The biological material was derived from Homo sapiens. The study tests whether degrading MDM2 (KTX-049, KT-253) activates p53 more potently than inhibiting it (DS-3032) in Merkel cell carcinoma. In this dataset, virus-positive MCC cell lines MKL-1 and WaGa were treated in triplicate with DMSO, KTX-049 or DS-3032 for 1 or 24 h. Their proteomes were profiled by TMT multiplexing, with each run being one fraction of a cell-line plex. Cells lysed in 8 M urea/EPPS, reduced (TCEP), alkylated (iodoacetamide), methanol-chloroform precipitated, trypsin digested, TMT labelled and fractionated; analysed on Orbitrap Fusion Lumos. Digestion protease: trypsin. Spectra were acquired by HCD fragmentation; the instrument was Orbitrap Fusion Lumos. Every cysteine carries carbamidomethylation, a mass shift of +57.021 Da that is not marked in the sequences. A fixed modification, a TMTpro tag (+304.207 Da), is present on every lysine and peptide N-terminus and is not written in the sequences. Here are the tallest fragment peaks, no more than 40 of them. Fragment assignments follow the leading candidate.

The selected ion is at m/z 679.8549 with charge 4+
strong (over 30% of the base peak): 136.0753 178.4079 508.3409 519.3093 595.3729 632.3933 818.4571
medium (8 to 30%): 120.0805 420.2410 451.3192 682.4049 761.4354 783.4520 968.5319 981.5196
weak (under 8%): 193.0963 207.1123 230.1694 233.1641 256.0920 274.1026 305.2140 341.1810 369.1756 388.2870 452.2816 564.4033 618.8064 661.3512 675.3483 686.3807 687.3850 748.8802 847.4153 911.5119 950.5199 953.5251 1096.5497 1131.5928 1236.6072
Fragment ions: y1 = 451.3192, y2 = 508.3409, y3 = 595.3729, y4 = 682.4049, y5 = 783.4520, y6 = 911.5119, y7 = 968.5319, y8 = 1131.5928, y10(2+) = 675.3483, b1 = 420.2410, b2 = 519.3093, b3 = 632.3933, b4 = 761.4354, b5 = 818.4571, b6 = 981.5196, b7 = 1096.5497, y7-H2O = 950.5199, b9-H2O = 1236.6072, a6 = 953.5251, internal-N[+0.9840]GT-H2O = 256.0920, internal-N[+0.9840]GT = 274.1026, imm F = 120.0805, imm Y = 136.0753, tag ion = 305.2140
Candidate sequences:
1) DVLEGYN[+0.9840]GTIFAYGQTSSGK (high, 98%)
Modifications: deamidation on N7
Calculated mass: 2715.3889 Da
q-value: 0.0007
Order not shown by the fragments: G8-I10, F11-A12